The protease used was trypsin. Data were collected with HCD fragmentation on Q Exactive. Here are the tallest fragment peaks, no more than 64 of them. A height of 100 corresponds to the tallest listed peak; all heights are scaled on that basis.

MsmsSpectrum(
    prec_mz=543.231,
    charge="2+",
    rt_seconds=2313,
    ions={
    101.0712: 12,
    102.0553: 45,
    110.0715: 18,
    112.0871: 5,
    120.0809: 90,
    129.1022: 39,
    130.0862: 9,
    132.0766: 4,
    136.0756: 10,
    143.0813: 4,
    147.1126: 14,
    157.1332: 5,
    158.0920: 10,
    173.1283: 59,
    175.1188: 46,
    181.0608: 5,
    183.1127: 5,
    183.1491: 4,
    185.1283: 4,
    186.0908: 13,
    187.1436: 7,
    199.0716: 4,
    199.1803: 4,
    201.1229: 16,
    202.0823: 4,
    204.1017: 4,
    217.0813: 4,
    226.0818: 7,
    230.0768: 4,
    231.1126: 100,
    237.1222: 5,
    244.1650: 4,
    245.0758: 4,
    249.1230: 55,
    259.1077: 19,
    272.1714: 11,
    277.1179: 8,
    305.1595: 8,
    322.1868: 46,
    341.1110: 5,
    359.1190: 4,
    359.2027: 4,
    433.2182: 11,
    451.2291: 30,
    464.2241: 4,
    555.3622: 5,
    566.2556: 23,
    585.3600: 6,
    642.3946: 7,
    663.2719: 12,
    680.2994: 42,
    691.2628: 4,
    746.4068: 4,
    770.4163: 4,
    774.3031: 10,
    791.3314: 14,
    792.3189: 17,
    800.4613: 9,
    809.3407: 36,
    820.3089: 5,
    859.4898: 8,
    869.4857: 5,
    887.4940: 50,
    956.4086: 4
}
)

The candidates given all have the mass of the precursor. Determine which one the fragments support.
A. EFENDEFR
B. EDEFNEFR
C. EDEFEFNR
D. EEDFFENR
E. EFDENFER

A fits best.

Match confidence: 99%
Interpreted peaks:
| m/z | ion |
|---|---|
| 175.1188 | y1 |
| 322.1868 | y2 |
| 451.2291 | y3 |
| 566.2556 | y4 |
| 680.2994 | y5 |
| 809.3407 | y6 |
| 956.4086 | y7 |
| 277.1179 | b2 |
| 158.0920 | y1-NH3 |
| 305.1595 | y2-NH3 |
| 433.2182 | y3-H2O |
| 663.2719 | y5-NH3 |
| 791.3314 | y6-H2O |
| 792.3189 | y6-NH3 |
| 259.1077 | b2-H2O |
| 102.0553 | a1 |
| 249.1230 | a2 |
| 202.0823 | int(ND-CO) |
| 217.0813 | int(DE-CO) |
| 230.0768 | int(ND) |
| 245.0758 | int(DE) |
| 341.1110 | int(END-H2O) |
| 359.1190 | int(END) |
| 112.0871 | immonium R-NH3 |
| 120.0809 | immonium F |